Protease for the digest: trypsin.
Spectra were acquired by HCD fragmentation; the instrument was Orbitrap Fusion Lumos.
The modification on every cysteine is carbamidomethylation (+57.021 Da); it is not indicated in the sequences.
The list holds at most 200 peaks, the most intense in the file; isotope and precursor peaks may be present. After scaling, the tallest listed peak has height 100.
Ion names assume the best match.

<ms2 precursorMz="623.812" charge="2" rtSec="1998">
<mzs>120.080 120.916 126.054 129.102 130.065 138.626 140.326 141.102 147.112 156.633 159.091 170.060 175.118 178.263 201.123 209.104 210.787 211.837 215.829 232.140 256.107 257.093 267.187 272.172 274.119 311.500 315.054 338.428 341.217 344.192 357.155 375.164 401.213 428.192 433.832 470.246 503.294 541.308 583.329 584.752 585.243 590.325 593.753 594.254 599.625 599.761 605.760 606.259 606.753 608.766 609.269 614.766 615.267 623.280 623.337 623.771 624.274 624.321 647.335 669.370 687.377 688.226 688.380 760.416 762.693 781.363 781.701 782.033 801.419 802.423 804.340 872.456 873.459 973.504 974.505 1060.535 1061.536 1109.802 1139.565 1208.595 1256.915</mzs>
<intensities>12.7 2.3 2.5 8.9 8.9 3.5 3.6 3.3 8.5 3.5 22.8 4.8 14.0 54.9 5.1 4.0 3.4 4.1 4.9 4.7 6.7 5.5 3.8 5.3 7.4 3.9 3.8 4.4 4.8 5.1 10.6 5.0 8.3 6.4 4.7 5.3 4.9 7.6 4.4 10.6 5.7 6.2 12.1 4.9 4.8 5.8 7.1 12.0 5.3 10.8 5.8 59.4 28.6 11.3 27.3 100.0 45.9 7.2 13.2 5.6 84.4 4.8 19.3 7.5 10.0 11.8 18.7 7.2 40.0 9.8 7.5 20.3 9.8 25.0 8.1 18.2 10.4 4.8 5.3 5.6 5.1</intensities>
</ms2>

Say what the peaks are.
159.091,imm. W
175.118,y1
201.123,int TV
232.140,y2
256.107,b2-H2O
274.119,b2
344.192,y7^2
357.155,b3-H2O
375.164,b3
401.213,y8^2
428.192,b4-H2O
503.294,y5
590.325,y6
669.370,y7-H2O
687.377,y7
688.380,y7 iso1
801.419,y8
802.423,y8 iso1
872.456,y9
873.459,y9 iso1
973.504,y10
974.505,y10 iso1
1060.535,y11
1061.536,y11 iso1

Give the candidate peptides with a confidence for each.
1. WSTANPSTVAGR, probability 99%